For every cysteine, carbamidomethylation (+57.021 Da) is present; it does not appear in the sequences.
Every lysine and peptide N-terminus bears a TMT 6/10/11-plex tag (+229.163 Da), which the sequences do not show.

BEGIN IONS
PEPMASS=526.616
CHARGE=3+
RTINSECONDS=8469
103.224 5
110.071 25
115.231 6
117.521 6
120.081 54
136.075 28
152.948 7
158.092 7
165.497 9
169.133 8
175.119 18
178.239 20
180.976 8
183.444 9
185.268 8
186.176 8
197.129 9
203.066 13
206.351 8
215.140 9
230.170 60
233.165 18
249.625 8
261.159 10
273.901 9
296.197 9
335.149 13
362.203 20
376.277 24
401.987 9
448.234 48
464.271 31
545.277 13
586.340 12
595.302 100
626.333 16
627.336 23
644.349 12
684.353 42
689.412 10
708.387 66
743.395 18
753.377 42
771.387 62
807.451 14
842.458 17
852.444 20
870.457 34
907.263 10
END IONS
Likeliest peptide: SFYGSVLFLCR (confidence 99%)
Theoretical neutral mass: 1576.8275 Da
Bonds covered: 9 of 10
Protein match: Fatty acid synthase (FASN, A0ABI7YDG3)
Position in protein: 1550-1560
Protein's organism: Felis catus
Order not shown by the fragments: S1-F2
Peak annotations:
175.119	y1
335.149	y2
448.234	y3
595.302	y4
708.387	y5
807.451	y6
464.271	b2
627.336	b3
684.353	b4
771.387	b5
870.457	b6
158.092	y1-NH3
753.377	b5-H2O
852.444	b6-H2O
743.395	a5
842.458	a6
233.165	internal-LF-CO
261.159	internal-LF
120.081	imm(F)
136.075	imm(Y)
230.170	tag ion

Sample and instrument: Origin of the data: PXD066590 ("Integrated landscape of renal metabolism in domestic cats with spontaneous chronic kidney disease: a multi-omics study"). The specimen is from Felis catus. The sample: material: kidney medulla. Enzyme: trypsin. Instrument | Orbitrap Fusion Lumos.